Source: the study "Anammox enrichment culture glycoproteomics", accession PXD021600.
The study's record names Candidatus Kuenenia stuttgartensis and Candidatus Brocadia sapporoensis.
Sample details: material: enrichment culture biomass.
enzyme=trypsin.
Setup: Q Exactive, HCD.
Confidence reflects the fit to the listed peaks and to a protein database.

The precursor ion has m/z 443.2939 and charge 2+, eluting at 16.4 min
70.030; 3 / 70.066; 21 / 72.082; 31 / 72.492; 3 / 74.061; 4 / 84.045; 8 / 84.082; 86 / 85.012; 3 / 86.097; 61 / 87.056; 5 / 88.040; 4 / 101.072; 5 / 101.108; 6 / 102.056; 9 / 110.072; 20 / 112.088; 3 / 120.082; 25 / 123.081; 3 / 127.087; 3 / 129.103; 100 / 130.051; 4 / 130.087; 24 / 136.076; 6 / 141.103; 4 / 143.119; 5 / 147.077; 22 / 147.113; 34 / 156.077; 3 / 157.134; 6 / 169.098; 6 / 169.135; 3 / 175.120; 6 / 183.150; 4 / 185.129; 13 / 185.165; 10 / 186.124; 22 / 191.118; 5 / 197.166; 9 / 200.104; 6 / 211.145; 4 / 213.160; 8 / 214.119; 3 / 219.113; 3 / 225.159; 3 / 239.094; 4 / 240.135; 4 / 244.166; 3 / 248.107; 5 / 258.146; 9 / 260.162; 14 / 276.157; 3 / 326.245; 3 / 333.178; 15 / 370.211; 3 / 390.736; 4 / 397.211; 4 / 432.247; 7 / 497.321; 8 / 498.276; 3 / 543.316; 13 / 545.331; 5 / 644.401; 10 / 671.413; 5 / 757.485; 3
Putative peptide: KIVLVGEK (firm)
Chemical formula: C41H76N10O11; Calculated mass: 884.5695 Da; Precursor mass error: +4.2 ppm; Cleavages seen: 7 of 7; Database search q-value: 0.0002; Order not fixed by the main ion series: none
Marked peaks: y1 = 147.113 | y2 = 276.157 | y3 = 333.178 | y4 = 432.247 | y5 = 545.331 | y6 = 644.401 | y7 = 757.485 | y1-H2O = 129.103 | y1-NH3 = 130.087 | y2-H2O = 258.146 | b2-NH3 = 225.159 | a1 = 101.108 | internal IVL = 326.245 | V immonium = 72.082 | E-H2O immonium = 84.045 | K-NH3 immonium = 84.082 | L/I immonium = 86.097 | E immonium = 102.056